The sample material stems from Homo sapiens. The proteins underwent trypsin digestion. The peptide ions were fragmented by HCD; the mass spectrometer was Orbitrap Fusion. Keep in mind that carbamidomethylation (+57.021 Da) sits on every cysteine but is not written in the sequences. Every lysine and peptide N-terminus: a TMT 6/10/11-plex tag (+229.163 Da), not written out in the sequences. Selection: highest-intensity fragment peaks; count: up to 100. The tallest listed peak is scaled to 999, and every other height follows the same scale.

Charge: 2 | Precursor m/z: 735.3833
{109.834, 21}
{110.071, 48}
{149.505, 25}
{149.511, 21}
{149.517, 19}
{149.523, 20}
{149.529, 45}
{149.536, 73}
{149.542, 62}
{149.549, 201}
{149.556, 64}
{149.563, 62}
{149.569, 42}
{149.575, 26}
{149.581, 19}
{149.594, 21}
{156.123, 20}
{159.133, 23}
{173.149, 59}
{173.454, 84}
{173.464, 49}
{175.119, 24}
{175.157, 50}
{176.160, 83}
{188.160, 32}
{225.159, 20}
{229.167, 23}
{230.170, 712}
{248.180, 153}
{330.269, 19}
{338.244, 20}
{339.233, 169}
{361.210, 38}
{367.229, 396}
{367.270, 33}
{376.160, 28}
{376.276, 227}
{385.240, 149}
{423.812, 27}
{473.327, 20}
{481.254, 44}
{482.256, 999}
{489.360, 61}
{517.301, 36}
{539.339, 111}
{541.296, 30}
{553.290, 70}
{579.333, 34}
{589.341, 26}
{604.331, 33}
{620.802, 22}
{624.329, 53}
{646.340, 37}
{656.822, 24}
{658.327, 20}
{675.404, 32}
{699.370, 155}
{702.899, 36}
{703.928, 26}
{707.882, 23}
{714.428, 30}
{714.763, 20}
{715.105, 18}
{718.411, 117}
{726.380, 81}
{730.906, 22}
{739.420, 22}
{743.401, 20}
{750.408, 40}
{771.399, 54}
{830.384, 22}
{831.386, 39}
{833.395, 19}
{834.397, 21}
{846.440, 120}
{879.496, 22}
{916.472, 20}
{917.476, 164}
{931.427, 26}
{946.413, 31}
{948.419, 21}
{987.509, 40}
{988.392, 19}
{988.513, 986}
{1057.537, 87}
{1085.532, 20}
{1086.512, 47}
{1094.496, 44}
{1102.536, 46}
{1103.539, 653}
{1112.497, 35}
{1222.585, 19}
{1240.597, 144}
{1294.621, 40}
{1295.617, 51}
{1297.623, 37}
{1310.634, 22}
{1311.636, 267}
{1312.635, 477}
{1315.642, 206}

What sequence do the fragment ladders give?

The 2+ precursor at m/z 735.3833 corresponds to a neutral mass of 1468.752 Da.

With water plus a proton (19.018) as the starting point, the y ladder from the C-terminus reads:
y1 376.276: +357.258 = K(+229.16)
y2 539.339: +163.063 = Y
y3 699.370: +160.031 = C(+57.02)
y4 846.440: +147.070 = F
y5 917.476: +71.036 = A
y6 988.513: +71.037 = A
y7 1103.539: +115.026 = maybe D
From: last y ion; to: whole peptide (MH+); difference: 366.22 = H with the terminal +229.16

b ladder from the N-terminus, baseline proton = 1.007:
b1 367.229: +366.222 = H with the terminal +229.16
b2 482.256: +115.027 = maybe D
b3 553.290: +71.034 = A
b4 624.329: +71.039 = A
b5 771.399: +147.070 = F
b6 931.427: +160.028 = C(+57.02)
b7 1094.496: +163.069 = Y
Final b -> MH+ less water: 357.25 = K(+229.16)

Combined: H<115.027>AAFCYK. These steps give only the mass of each gap.

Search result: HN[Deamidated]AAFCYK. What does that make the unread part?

N[Deamidated] accounts for the 115.027 gap (calc. 115.027).
The peptide's calculated mass is 1468.754 Da.

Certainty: secure, 99%
Peak labels:
mz,ion
482.256,b2
988.513,y6
230.170,whole tag
1103.539,y7
367.229,b1
376.276,y1
339.233,a1
917.476,y5
699.370,y3
846.440,y4
539.339,y2
726.380,parent-H2O²⁺
553.290,b3
771.399,b5
624.329,b4
110.071,imm H
1086.512,y7-NH3
1094.496,b7
931.427,b6
743.401,a5